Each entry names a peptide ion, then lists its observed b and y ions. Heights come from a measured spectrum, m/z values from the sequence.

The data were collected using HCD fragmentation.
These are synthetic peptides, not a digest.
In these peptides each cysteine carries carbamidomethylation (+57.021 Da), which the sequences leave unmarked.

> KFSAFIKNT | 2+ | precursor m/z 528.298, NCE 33
120.0655|28 = y_1
234.1084|75 = y_2
276.1707|44 = b_2
362.2034|100 = y_3
363.2027|22 = b_3
411.7473|2 = b_7^2
434.2398|15 = b_4
468.7687|34 = b_8^2
475.2875|23 = y_4
581.3082|33 = b_5
622.3559|11 = y_5
693.3930|9 = y_6
694.3923|66 = b_6
780.4250|29 = y_7
822.4872|32 = b_7
927.4935|21 = y_8
936.5302|1 = b_8

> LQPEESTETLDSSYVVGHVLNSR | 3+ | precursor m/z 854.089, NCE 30
175.1190|7 = y_1
242.1499|38 = b_2
376.1939|4 = y_3
391.7170|4 = y_7^2
489.2780|6 = y_4
725.4053|7 = y_6
782.4268|28 = y_7
823.9285|14 = y_15^2
881.4952|24 = y_8
888.4498|13 = y_16^2
980.5636|9 = y_9
982.4896|21 = y_18^2
1047.0109|25 = y_19^2
1111.5322|6 = y_20^2
1160.0586|100 = y_21^2
1317.6909|13 = y_12

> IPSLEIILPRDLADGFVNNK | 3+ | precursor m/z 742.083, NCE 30
147.1128|12 = y_1
211.1441|36 = b_2
261.1557|26 = y_2
298.1761|33 = b_3
375.1987|24 = y_3
411.2602|8 = b_4
474.2671|10 = y_4
540.3028|35 = b_5
653.3868|21 = b_6
673.3466|33 = y_12^2
678.3569|29 = y_6
729.8886|44 = y_13^2
766.4709|13 = b_7
786.4307|74 = y_14^2
793.3839|7 = y_7
802.4564|7 = b_15^2
842.9727|62 = y_15^2
875.9905|4 = b_16^2
907.4940|74 = y_16^2
964.0360|40 = y_17^2
977.5051|3 = y_9
1007.5520|100 = y_18^2
1056.0784|29 = y_19^2
1345.6859|10 = y_12